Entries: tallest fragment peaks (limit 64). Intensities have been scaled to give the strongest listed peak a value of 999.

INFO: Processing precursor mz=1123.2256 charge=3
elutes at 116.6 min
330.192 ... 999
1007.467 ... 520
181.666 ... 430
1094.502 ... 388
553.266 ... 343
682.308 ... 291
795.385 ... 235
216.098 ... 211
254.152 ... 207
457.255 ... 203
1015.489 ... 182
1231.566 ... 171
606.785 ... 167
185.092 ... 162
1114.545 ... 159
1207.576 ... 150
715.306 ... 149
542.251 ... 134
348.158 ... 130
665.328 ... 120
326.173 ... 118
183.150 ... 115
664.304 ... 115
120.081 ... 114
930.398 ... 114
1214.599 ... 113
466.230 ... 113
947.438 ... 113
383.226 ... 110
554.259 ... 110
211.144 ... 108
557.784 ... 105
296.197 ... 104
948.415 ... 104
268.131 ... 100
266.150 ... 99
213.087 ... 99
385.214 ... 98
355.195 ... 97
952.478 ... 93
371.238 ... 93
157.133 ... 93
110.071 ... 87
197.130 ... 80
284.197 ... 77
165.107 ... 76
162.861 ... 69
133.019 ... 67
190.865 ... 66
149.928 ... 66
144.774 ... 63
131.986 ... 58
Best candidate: SQPSTANGGFPSVVVTAVTATTSISPDIESTW(+31.99)K
Match confidence: 40%
Observed mass: 3366.655 Da
Peaks accounted for: 120.08 = Imm-F, 216.10 = b2, 268.13 = y4-H2O(2+), 326.17 = PDI internal, 348.16 = y2-NH3, 466.23 = y3, 553.27 = y4, 554.26 = b6-H2O, 664.30 = y5-H2O, 682.31 = y5, 795.39 = y6, 930.40 = b10-NH3, 947.44 = b10, 1007.47 = y8, 1094.50 = y9, 1207.58 = y10

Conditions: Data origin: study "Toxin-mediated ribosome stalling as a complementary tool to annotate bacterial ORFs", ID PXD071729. The sample analysed here came from Mycobacterium tuberculosis H37Rv. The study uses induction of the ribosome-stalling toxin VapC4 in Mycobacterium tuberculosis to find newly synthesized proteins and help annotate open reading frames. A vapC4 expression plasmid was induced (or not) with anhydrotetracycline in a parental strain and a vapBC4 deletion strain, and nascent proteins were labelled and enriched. Proteolysis: trypsin. Note that the instrument was Orbitrap Eclipse.